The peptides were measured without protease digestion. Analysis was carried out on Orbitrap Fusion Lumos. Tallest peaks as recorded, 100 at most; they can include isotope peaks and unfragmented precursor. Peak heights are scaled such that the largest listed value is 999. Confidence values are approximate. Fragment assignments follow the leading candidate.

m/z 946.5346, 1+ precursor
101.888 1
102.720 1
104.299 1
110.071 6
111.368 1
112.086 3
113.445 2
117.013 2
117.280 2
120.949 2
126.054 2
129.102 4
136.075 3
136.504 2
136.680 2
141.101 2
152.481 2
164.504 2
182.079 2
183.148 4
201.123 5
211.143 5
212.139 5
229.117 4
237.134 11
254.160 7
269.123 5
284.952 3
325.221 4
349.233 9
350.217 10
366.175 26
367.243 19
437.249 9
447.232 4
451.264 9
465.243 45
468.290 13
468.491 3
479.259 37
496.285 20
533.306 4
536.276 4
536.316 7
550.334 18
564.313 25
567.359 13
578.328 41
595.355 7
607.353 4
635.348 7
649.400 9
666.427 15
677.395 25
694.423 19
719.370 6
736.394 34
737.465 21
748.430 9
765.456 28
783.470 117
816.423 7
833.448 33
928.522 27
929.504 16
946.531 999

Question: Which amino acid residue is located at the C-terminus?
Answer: Tyrosine (Y).

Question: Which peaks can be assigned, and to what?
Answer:
182.079  y1
736.394  y6
833.448  y7
211.143  b2
367.243  b3
496.285  b4
595.355  b5
694.423  b6
765.456  b7
719.370  y6-NH3
816.423  y7-NH3
479.259  b4-NH3
578.328  b5-NH3
677.395  b6-NH3
748.430  b7-NH3
183.148  a2
468.290  a4
567.359  a5
666.427  a6
737.465  a7
928.522  precursor-H2O
929.504  precursor-NH3
946.531  precursor
201.123  int EV-CO
229.117  int EV
254.160  int PR
112.086  imm R-NH3
136.075  imm Y

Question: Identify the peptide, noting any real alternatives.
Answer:
1) IPREVVAY	confident, 99%